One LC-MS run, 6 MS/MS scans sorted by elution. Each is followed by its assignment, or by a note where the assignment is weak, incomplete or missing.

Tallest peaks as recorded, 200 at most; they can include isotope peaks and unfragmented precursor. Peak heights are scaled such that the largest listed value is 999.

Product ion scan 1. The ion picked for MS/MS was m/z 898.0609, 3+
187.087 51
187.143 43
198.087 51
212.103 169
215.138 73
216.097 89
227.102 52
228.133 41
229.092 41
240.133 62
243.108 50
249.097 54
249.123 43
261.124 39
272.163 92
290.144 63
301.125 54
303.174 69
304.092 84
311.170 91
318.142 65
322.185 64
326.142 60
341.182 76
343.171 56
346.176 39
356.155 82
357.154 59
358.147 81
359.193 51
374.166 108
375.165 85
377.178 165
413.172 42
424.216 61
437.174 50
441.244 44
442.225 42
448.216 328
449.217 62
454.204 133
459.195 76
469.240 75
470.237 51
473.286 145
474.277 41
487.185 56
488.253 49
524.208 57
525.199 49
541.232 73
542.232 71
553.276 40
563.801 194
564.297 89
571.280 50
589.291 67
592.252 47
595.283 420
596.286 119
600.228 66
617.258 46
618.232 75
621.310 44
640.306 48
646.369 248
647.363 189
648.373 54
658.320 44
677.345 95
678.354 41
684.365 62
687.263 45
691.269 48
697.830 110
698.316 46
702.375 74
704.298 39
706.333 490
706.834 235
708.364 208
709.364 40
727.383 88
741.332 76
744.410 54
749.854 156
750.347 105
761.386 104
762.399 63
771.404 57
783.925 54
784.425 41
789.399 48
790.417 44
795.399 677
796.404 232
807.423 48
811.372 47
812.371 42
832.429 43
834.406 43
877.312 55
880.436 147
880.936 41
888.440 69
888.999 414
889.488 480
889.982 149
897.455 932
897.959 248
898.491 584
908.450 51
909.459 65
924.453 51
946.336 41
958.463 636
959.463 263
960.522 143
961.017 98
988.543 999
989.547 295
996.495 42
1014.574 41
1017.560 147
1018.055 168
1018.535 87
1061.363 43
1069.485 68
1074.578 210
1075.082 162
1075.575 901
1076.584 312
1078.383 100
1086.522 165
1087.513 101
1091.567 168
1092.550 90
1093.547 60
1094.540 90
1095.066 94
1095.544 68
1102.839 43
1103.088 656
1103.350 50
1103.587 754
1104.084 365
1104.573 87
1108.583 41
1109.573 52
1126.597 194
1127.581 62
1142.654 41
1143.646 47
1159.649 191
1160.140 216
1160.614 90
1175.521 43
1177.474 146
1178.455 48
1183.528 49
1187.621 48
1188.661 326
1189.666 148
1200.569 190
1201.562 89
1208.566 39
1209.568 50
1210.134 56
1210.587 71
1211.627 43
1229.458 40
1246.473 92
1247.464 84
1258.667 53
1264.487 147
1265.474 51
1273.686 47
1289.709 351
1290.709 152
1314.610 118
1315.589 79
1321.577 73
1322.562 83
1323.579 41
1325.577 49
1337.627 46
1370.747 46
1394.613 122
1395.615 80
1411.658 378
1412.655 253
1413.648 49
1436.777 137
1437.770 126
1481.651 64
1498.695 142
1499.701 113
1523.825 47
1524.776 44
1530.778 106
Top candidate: GGWGEM[Oxidation]GSDSNVSPNNQYSLFASDR via the M+1 peak [good]; alternatively GGWGEM[Oxidation]GSDSN[Deamidated]VSPNNQYSLFASDR [speculative]
The 1 Da shift has two readings: isotope or deamidation.
Calculated monoisotopic mass: 2690.1303 Da
Observed mass: 2691.161 Da (M+1 peak)
Ion assignments, assuming the first: 216.097 is y_4-NH3^2+, 290.144 is y_2, 301.125 is b_3, 346.176 is y_6-NH3^2+, 357.154 is int(NNQ), 358.147 is b_4, 377.178 is y_3, 448.216 is y_4, 449.217 is y_4 13C, 454.204 is int(PNNQ), 459.195 is a_5, 487.185 is b_5, 595.283 is y_5, 596.286 is y_5 13C, 697.830 is y_12-NH3^2+, 704.298 is int(PNNQYS), 706.333 is y_12^2+, 706.834 is y_12^2+ 13C, 708.364 is y_6, 709.364 is y_6 13C, 741.332 is y_13-NH3^2+, 749.854 is y_13^2+, 795.399 is y_7, 796.404 is y_7 13C, 958.463 is y_8, 959.463 is y_8 13C, 1069.485 is y_9-NH3, 1086.522 is y_9, 1183.528 is y_10-NH3, 1200.569 is y_10, 1314.610 is y_11, 1394.613 is y_12-NH3, 1395.615 is y_12-NH3 13C, 1411.658 is y_12, 1412.655 is y_12 13C, 1413.648 is y_12 13C2, 1481.651 is y_13-NH3, 1498.695 is y_13, 1499.701 is y_13 13C

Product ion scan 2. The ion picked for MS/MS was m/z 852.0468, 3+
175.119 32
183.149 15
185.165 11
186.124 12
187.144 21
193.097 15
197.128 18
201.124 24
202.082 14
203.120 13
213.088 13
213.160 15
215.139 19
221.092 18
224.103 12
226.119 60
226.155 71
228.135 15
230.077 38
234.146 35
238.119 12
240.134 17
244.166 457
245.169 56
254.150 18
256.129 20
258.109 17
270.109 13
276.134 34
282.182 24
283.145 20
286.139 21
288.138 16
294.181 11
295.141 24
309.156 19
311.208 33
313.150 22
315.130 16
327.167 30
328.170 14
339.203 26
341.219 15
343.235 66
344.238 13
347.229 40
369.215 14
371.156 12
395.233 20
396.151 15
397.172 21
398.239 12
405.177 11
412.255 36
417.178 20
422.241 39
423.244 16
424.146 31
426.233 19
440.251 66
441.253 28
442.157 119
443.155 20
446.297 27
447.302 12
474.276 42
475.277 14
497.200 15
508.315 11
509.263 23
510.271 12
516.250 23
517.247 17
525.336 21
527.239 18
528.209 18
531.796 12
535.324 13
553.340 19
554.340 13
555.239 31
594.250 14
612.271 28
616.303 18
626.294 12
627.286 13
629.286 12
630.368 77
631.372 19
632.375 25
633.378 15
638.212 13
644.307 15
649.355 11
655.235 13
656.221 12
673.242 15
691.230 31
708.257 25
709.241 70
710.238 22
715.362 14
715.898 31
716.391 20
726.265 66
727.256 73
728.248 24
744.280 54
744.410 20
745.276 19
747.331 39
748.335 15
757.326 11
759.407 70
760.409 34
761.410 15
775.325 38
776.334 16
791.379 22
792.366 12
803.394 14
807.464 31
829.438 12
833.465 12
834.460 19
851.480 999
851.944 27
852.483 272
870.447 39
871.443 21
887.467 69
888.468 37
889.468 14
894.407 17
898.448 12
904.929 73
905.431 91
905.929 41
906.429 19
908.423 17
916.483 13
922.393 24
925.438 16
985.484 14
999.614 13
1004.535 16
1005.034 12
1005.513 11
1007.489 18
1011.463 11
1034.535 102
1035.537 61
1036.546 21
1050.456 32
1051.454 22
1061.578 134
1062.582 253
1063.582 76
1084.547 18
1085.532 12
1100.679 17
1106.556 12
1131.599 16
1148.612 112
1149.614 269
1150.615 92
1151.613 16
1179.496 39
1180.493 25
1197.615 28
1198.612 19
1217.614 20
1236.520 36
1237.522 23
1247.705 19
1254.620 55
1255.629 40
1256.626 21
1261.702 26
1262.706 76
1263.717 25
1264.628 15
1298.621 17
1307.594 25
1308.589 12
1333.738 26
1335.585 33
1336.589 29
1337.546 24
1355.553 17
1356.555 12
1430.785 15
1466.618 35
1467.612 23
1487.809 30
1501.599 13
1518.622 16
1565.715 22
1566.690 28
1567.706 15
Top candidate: DNSDGPSAPN[Deamidated]GGDLGYFQEGVMVPK via the M+2 peak [good]
Calculated monoisotopic mass: 2551.1173 Da
Observed mass: 2553.119 Da (M+2 peak)
Ion assignments: 202.082 is a_2, 226.155 is y_2-H2O, 230.077 is b_2, 238.119 is int(PSA-H2O), 244.166 is y_2, 245.169 is y_2 13C, 256.129 is int(PSA), 270.109 is int(DGP), 286.139 is int(GDL), 288.138 is int(GVM), 313.150 is int(GPSA), 315.130 is int(QEG), 328.170 is int(MVP), 343.235 is y_3, 344.238 is y_3 13C, 371.156 is int(SAPN[Deamidated]), 405.177 is int(FQE), 417.178 is int(EGVM), 442.157 is int(PN[Deamidated]GGD), 474.276 is y_4, 475.277 is y_4 13C, 509.263 is y_9-NH3^2+, 555.239 is int(PN[Deamidated]GGDL), 630.368 is y_6, 631.372 is y_6 13C, 632.375 is y_6 13C2, 633.378 is y_6 13C3, 655.235 is b_7-H2O, 656.221 is b_7-NH3, 673.242 is b_7, 726.265 is b_8-H2O, 727.256 is b_8-NH3, 744.280 is b_8, 759.407 is y_7, 760.409 is y_7 13C, 761.410 is y_7 13C2, 870.447 is y_8-NH3, 871.443 is y_8-NH3 13C, 887.467 is y_8, 888.468 is y_8 13C, 889.468 is y_8 13C2, 904.929 is y_17^2+, 905.431 is y_17^2+ 13C, 905.929 is y_17^2+ 13C2, 906.429 is y_17^2+ 13C3, 1034.535 is y_9, 1035.537 is y_9 13C, 1036.546 is y_9 13C2, 1254.620 is y_11, 1255.629 is y_11 13C, 1256.626 is y_11 13C2

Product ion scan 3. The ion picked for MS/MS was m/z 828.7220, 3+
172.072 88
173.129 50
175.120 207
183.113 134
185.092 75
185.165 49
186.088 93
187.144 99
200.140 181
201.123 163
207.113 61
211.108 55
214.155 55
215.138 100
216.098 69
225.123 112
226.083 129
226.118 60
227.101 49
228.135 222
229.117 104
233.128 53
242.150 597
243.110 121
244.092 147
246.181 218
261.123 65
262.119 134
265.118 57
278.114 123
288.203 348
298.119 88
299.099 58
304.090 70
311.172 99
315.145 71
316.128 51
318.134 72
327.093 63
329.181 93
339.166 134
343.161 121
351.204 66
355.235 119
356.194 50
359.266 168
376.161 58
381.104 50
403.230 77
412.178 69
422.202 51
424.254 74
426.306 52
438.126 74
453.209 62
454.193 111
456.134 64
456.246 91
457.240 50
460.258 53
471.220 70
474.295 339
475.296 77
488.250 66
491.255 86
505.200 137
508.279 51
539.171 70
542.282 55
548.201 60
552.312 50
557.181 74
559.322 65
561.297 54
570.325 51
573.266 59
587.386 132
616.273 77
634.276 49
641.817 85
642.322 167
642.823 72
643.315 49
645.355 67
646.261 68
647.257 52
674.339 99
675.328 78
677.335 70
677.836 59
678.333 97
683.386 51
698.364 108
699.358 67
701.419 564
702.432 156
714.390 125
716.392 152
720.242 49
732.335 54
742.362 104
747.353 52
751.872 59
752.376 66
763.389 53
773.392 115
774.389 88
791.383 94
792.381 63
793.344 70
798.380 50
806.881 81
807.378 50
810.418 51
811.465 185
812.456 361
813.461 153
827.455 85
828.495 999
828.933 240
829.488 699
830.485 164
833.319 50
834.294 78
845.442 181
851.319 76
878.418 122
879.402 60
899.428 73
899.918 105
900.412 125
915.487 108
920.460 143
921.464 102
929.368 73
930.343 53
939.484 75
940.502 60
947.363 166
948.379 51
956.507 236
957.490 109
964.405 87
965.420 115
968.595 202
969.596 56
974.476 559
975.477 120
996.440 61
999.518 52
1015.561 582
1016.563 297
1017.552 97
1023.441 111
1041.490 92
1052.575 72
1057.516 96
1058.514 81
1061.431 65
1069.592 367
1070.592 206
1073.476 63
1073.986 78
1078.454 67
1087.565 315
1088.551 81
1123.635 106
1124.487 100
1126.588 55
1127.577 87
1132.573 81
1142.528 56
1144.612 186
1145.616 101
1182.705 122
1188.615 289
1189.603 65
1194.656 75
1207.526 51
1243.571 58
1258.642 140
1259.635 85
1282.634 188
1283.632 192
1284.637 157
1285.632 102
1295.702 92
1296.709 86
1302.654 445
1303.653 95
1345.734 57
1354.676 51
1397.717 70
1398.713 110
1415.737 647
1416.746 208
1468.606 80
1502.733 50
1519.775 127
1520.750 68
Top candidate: GNN[Deamidated]GETYNIGGFNEWQNIDLVK via the M+1 peak [good]
Calculated monoisotopic mass: 2482.1401 Da
Observed mass: 2483.144 Da (M+1 peak)
Ion assignments: 172.072 is b_2, 228.135 is int(IGG), 246.181 is y_2, 262.119 is int(GGF), 327.093 is b_4-NH3, 343.161 is int(NID), 356.194 is int(QNI), 359.266 is y_3, 376.161 is int(GGFN), 456.134 is b_5-NH3, 456.246 is int(NIDL), 471.220 is int(QNID), 474.295 is y_4, 475.296 is y_4 13C, 508.279 is y_8^2+, 557.181 is b_6-NH3, 587.386 is y_5, 701.419 is y_6, 720.242 is b_7-NH3, 751.872 is y_13-NH3^2+, 752.376 is y_13-NH3^2+ 13C, 811.465 is y_7-H2O, 812.456 is y_7-NH3, 813.461 is y_7-NH3 13C, 833.319 is b_8-H2O, 834.294 is b_8-NH3, 851.319 is b_8, 947.363 is b_9-NH3, 964.405 is b_9, 1015.561 is y_8, 1016.563 is y_8 13C, 1061.431 is b_11-NH3, 1078.454 is b_11, 1126.588 is y_9-H2O, 1127.577 is y_9-NH3, 1144.612 is y_9, 1145.616 is y_9 13C, 1207.526 is b_12-H2O, 1258.642 is y_10, 1259.635 is y_10 13C, 1468.606 is b_14, 1502.733 is y_13-NH3, 1519.775 is y_13

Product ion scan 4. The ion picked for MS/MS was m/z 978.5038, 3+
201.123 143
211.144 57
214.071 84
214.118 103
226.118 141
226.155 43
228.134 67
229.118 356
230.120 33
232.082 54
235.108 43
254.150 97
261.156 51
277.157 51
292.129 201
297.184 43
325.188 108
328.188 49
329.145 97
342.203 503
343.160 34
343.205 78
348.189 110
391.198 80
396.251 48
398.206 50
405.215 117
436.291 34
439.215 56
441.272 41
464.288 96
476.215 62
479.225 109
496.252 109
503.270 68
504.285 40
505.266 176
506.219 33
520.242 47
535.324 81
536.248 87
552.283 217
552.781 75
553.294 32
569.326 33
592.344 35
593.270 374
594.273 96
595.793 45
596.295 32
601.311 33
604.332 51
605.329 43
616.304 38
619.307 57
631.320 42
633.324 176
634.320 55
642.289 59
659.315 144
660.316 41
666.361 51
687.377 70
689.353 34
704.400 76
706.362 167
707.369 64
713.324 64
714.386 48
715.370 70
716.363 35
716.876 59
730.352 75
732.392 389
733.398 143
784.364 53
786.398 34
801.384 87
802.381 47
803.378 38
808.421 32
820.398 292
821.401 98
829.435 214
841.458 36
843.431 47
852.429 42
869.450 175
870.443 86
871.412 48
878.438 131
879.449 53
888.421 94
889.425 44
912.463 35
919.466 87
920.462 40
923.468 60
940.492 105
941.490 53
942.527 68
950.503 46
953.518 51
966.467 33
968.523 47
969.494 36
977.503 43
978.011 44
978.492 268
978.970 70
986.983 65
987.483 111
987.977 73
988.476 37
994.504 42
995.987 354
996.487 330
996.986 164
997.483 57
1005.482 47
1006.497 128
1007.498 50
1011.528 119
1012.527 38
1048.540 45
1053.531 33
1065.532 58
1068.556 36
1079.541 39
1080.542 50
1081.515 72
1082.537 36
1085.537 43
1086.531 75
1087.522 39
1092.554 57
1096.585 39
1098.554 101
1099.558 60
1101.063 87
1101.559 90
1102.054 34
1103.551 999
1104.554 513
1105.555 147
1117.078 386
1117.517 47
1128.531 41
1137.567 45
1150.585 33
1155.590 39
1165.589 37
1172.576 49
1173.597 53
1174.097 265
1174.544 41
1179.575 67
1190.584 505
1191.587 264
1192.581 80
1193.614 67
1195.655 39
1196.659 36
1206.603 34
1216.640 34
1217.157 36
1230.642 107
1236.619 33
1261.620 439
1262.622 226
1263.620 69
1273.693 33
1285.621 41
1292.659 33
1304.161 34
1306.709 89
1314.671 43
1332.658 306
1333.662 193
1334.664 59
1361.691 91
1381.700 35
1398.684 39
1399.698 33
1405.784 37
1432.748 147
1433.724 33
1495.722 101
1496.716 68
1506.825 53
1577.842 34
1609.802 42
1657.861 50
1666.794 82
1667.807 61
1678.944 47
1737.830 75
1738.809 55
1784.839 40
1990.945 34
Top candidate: DLLYQVPLPGVAGNYAASPSVNIGGMSNK via the M+1 peak [firm]
Calculated monoisotopic mass: 2931.4800 Da
Observed mass: 2932.490 Da (M+1 peak)
Ion assignments: 201.123 is a_2, 211.144 is int(PL), 214.118 is int(VN), 228.134 is int(QV), 229.118 is b_2, 230.120 is b_2 13C, 235.108 is int(YA), 254.150 is int(PGV), 261.156 is y_2, 277.157 is int(LY), 292.129 is int(YQ), 325.188 is int(QVP), 342.203 is b_3, 343.160 is int(ASPS), 343.205 is b_3 13C, 348.189 is y_3, 391.198 is int(YQV), 398.206 is int(PSVN), 405.215 is int(LYQ), 464.288 is int(PLPGV), 479.225 is y_4, 496.252 is int(PGVAGN), 504.285 is int(LYQV), 505.266 is b_4, 535.324 is int(PLPGVA), 536.248 is y_5, 552.283 is y_11^2+, 552.781 is y_11^2+ 13C, 593.270 is y_6, 594.273 is y_6 13C, 595.793 is y_12^2+, 596.295 is y_12^2+ 13C, 605.329 is a_5, 616.304 is b_5-NH3, 631.320 is y_13^2+, 633.324 is b_5, 704.400 is a_6, 706.362 is y_7, 707.369 is y_7 13C, 714.386 is b_6-H2O, 715.370 is b_6-NH3, 732.392 is b_6, 733.398 is b_6 13C, 820.398 is y_8, 821.401 is y_8 13C, 919.466 is y_9, 920.462 is y_9 13C, 942.527 is b_8, 986.983 is y_21-H2O^2+, 987.483 is y_21-NH3^2+, 987.977 is y_21-NH3^2+ 13C, 988.476 is y_21-NH3^2+ 13C2, 995.987 is y_21^2+, 996.487 is y_21^2+ 13C, 996.986 is y_21^2+ 13C2, 997.483 is y_21^2+ 13C3, 1006.497 is y_10, 1007.498 is y_10 13C, 1085.537 is y_11-H2O, 1086.531 is y_11-NH3, 1092.554 is y_23-NH3^2+, 1101.063 is y_23^2+, 1101.559 is y_23^2+ 13C, 1102.054 is y_23^2+ 13C2, 1103.551 is y_11, 1104.554 is y_11 13C, 1105.555 is y_11 13C2, 1150.585 is y_24^2+, 1172.576 is y_12-H2O, 1190.584 is y_12, 1191.587 is y_12 13C, 1192.581 is y_12 13C2, 1261.620 is y_13, 1262.622 is y_13 13C, 1263.620 is y_13 13C2, 1306.709 is b_13-NH3, 1332.658 is y_14, 1333.662 is y_14 13C, 1334.664 is y_14 13C2, 1495.722 is y_15, 1496.716 is y_15 13C, 1666.794 is y_17, 1667.807 is y_17 13C, 1737.830 is y_18, 1990.945 is y_21

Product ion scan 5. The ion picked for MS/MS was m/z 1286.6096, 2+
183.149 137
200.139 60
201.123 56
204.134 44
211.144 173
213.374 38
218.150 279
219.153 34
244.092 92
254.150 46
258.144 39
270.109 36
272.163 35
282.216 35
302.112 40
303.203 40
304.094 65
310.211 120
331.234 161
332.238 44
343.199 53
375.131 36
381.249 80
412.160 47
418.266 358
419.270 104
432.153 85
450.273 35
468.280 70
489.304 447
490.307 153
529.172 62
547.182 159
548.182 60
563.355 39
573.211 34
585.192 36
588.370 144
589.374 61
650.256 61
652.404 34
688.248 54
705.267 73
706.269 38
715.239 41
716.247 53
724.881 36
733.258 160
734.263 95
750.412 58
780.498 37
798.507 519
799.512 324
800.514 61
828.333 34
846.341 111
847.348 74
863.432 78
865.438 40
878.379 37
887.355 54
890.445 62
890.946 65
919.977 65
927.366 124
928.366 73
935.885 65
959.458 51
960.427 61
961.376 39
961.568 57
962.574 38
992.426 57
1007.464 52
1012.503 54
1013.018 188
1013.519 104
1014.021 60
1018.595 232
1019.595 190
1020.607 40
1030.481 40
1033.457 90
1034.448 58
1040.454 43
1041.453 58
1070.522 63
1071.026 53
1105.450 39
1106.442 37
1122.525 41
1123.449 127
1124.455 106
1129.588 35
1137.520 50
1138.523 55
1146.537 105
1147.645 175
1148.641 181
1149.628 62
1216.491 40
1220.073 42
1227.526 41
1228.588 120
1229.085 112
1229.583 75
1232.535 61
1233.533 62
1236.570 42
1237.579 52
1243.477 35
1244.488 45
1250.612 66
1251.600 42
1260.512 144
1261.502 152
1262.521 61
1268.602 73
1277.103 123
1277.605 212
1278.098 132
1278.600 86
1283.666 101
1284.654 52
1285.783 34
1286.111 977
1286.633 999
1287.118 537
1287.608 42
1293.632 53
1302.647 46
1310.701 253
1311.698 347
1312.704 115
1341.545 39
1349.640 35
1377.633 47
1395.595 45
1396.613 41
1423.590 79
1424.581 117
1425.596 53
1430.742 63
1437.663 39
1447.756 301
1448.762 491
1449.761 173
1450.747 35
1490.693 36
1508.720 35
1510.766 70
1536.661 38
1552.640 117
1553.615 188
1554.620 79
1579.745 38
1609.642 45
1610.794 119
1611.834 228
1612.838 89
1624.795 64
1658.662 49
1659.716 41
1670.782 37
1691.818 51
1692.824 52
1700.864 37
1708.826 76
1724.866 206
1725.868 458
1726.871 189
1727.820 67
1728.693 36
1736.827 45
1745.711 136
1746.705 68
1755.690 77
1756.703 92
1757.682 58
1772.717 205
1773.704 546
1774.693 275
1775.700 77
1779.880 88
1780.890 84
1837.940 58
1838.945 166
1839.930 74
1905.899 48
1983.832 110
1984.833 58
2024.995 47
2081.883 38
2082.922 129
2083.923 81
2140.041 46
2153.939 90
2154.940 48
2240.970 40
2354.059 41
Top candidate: DGMQDWINYHYEGYPLVASLAK via the M+2 peak [fair]; alternatively DGMQDWIN[Deamidated]YHYEGYPLVASLAK via the M+1 peak [speculative]
The 1 Da shift has two readings: isotope or deamidation.
Observed mass: 2571.205 Da (M+2 peak)
Ion assignments, assuming the first: 183.149 is int(PL-CO), 200.139 is y_2-H2O, 201.123 is y_2-NH3, 211.144 is int(PL), 218.150 is y_2, 219.153 is y_2 13C, 244.092 is int(QD), 258.144 is int(VAS), 302.112 is int(DW), 304.094 is b_3, 310.211 is int(PLV), 331.234 is y_3, 332.238 is y_3 13C, 343.199 is int(ASLA), 375.131 is int(MQD), 381.249 is int(PLVA), 418.266 is y_4, 419.270 is y_4 13C, 432.153 is b_4, 468.280 is int(PLVAS), 489.304 is y_5, 490.307 is y_5 13C, 529.172 is b_5-H2O, 547.182 is b_5, 548.182 is b_5 13C, 588.370 is y_6, 589.374 is y_6 13C, 705.267 is a_6, 706.269 is a_6 13C, 715.239 is b_6-H2O, 716.247 is b_6-NH3, 733.258 is b_6, 734.263 is b_6 13C, 780.498 is y_8-H2O, 798.507 is y_8, 799.512 is y_8 13C, 800.514 is y_8 13C2, 828.333 is b_7-H2O, 846.341 is b_7, 847.348 is b_7 13C, 961.568 is y_9, 962.574 is y_9 13C, 1012.503 is y_17^2+, 1018.595 is y_10, 1019.595 is y_10 13C, 1020.607 is y_10 13C2, 1041.453 is b_17^2+, 1105.450 is b_9-H2O, 1123.449 is b_9, 1124.455 is b_9 13C, 1147.645 is y_11, 1148.641 is y_11 13C, 1243.477 is b_10-NH3, 1244.488 is b_10-NH3 13C, 1260.512 is b_10, 1277.103 is parent-NH3^2+, 1277.605 is parent-NH3^2+ 13C, 1278.098 is parent-NH3^2+ 13C2, 1278.600 is parent-NH3^2+ 13C3, 1310.701 is y_12, 1311.698 is y_12 13C, 1312.704 is y_12 13C2, 1423.590 is b_11, 1430.742 is y_13-NH3, 1447.756 is y_13, 1448.762 is y_13 13C, 1449.761 is y_13 13C2, 1552.640 is b_12, 1609.642 is b_13, 1610.794 is y_14, 1724.866 is y_15, 1725.868 is y_15 13C, 1726.871 is y_15 13C2, 1755.690 is b_14-NH3, 1756.703 is b_14-NH3 13C, 1772.717 is b_14, 1837.940 is y_16, 1838.945 is y_16 13C, 2081.883 is b_17

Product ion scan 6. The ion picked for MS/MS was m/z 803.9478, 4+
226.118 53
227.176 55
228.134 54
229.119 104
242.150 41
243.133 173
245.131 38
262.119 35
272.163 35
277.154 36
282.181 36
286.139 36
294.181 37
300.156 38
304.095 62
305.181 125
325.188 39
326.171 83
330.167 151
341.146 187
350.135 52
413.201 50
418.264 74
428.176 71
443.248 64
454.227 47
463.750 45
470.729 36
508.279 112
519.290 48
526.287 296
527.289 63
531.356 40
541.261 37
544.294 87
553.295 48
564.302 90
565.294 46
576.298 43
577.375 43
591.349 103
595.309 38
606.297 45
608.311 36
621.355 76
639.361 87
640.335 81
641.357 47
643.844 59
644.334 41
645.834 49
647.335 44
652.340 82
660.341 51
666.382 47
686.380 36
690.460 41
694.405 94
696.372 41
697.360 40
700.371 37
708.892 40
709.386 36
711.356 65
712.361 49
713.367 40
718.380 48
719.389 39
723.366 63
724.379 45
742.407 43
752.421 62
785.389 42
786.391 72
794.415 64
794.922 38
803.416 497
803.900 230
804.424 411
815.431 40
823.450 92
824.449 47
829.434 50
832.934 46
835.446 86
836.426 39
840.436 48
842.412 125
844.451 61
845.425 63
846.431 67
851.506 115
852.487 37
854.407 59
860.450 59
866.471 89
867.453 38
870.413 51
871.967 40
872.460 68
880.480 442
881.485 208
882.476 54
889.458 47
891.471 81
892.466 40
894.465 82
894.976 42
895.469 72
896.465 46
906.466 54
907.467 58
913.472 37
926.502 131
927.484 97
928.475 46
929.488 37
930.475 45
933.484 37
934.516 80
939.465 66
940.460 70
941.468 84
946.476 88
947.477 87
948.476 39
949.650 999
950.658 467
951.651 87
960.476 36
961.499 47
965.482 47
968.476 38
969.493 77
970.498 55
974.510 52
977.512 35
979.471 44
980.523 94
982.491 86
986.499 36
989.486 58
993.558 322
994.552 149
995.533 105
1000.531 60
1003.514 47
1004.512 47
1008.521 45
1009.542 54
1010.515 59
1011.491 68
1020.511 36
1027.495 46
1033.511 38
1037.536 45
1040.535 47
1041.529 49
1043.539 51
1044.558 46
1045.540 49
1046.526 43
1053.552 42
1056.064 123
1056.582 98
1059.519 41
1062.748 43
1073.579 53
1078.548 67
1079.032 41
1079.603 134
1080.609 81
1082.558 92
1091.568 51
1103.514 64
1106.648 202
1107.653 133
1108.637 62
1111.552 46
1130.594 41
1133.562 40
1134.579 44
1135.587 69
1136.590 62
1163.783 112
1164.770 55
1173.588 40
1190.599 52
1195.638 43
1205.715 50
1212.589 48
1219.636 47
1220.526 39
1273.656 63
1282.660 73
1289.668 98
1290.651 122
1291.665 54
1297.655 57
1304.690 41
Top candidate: IDPINKGELVWTVSPQDLVIIGEYLLTGK via the M+2 peak [good]
Calculated monoisotopic mass: 3209.7588 Da
Observed mass: 3211.762 Da (M+2 peak)
Ion assignments: 229.119 is b_2, 305.181 is y_3, 326.171 is b_3, 418.264 is y_4, 531.356 is y_5, 553.295 is b_5, 694.405 is y_6, 708.892 is y_13-NH3^2+, 823.450 is y_7, 824.449 is y_7 13C, 867.453 is b_8, 880.480 is y_8, 881.485 is y_8 13C, 889.458 is b_16^2+, 980.523 is b_9, 993.558 is y_9, 1003.514 is b_18^2+, 1044.558 is b_19-NH3^2+, 1079.603 is b_10, 1080.609 is b_10 13C, 1106.648 is y_10, 1107.653 is y_10 13C, 1205.715 is y_11

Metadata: Species of origin: Maribacter sp. MAR_2009_72. Cells pelleted, bead-beating lysis, short SDS-PAGE run, in-gel trypsin digestion, C18 desalting; EASY-nLC 1200 with self-packed C18 column, 85 min gradient, Q Exactive HF data-dependent top 15 acquisition, label-free quantification. Sample details: strain: MAR_2009_72 (DSM 29384); material: cells; medium: HaHa_100V with 0.3 g/L casamino acids; treatment: galactose; dose: 2 g/L; time: harvest at OD600 0.25. The proteins were cleaved with trypsin. The fragmentation method was HCD, and the measurements were made on Q Exactive HF.